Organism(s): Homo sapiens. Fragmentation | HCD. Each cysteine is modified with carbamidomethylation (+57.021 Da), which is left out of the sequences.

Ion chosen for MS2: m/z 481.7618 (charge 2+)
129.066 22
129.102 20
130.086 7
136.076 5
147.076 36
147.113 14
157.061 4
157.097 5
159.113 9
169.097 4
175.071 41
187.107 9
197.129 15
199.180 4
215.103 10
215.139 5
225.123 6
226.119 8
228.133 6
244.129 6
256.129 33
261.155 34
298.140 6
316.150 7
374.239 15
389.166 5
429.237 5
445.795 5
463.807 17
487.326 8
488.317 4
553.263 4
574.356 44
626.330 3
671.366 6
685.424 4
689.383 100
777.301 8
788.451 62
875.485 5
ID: SSVDSLINK
Estimated confidence: very high, 99%
Calculated mass: 961.5080 Da; Taxon: Homo sapiens; Observed mass: 961.509 Da; Order not shown by the fragments: none
Explained peaks:
ion	m/z
y(1)-H2O	129.102
y(1)-NH3	130.086
a(2)	147.076
y(1)	147.113
b(2)-H2O	157.061
internal SV-CO	159.113
internal SV-H2O	169.097
b(2)	175.071
internal SV	187.107
internal VD	215.103
internal IN	228.133
y(2)-NH3	244.129
b(3)-H2O	256.129
y(2)	261.155
internal DSL-H2O	298.140
internal DSL	316.150
y(3)	374.239
b(4)	389.166
y(8)-H2O^2	429.237
y(4)	487.326
y(5)	574.356
y(6)-H2O	671.366
y(6)	689.383
y(7)	788.451
y(8)	875.485